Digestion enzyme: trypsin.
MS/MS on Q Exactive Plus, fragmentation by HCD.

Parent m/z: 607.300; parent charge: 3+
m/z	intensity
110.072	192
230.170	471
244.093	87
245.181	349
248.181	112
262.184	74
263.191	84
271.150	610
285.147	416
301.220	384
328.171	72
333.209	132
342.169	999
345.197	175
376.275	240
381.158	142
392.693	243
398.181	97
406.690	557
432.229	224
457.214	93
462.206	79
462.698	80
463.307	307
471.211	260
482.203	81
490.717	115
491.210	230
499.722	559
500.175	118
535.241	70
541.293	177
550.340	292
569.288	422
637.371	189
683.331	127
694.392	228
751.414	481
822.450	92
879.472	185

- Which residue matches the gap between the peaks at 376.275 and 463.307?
  The peaks are 87.032 apart, matching serine (S) with residue mass 87.032.

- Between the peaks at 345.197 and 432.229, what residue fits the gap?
  Gap of 87.032 observed, consistent with residue mass 87.032 for serine (S).

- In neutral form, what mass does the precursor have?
  (m/z − 1.00728) × 3 = 1818.878 Da.

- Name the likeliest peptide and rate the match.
  [TMT6plex]-DSHNEEGAGGSSSK[TMT6plex] (prob. 99%)

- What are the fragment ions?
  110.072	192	immonium H
230.170	471	tag ion
244.093	87	int(NE)
245.181	349	none
248.181	112	none
262.184	74	none
263.191	84	none
271.150	610	none
285.147	416	b3^2+
301.220	384	none
328.171	72	none
333.209	132	none
342.169	999	b4^2+
345.197	175	b1
376.275	240	y1
381.158	142	none
392.693	243	none
398.181	97	b5-17^2+
406.690	557	b5^2+
432.229	224	b2
457.214	93	none
462.206	79	b6-18^2+
462.698	80	b6-17^2+
463.307	307	y2
471.211	260	b6^2+
482.203	81	none
490.717	115	b7-18^2+
491.210	230	b7-17^2+
499.722	559	b7^2+
500.175	118	none
535.241	70	b8^2+
541.293	177	a3
550.340	292	y3
569.288	422	b3
637.371	189	y4
683.331	127	b4
694.392	228	y5
751.414	481	y6
822.450	92	y7
879.472	185	y8

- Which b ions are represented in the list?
  b1, b2, b3, b4, b5, b6, b7 and b8.

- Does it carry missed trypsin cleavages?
  Count: 0.